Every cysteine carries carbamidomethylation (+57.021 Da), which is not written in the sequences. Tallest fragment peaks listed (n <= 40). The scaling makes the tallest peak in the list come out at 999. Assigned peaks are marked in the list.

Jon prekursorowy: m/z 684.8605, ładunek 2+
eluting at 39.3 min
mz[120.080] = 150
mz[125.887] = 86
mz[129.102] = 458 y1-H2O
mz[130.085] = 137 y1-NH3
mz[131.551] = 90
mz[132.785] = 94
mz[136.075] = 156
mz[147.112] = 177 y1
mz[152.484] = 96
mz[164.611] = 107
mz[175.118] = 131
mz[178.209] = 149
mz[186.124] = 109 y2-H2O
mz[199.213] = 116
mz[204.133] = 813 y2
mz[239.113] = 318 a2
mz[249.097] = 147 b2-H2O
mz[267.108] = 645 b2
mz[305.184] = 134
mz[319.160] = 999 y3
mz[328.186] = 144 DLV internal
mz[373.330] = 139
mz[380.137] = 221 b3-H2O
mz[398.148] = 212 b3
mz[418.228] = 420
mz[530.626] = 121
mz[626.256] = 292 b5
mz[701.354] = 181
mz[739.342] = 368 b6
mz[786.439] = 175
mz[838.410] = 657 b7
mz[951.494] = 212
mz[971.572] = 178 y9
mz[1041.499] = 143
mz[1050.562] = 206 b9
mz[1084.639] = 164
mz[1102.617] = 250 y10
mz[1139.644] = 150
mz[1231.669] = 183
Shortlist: {"HEMLDLVVIDGK": "90%", "HEMLDLVIVDGK": "5%"}
The order of two neighbouring residues is in doubt.
Formula: C60H101N15O19S | Theoretical neutral mass: 1367.7119 Da | Precursor error: -4.0 ppm | Bond coverage: 8 of 11 | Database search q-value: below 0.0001 | Source protein: succinate dehydrogenase (Fjoh_3325, A5FEM1) | Observed mass: 1367.706 Da | Residues whose order the peaks leave open: H1-E2, L4-D5, V8-I9

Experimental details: The sample material stems from Flavobacterium johnsoniae UW101. Recorded for this sample: strain: UW101; extract: SDS-PAGE gel bands, trypsin digest. The digest was prepared with trypsin. Tandem mass spectra were obtained on Orbitrap Fusion Lumos.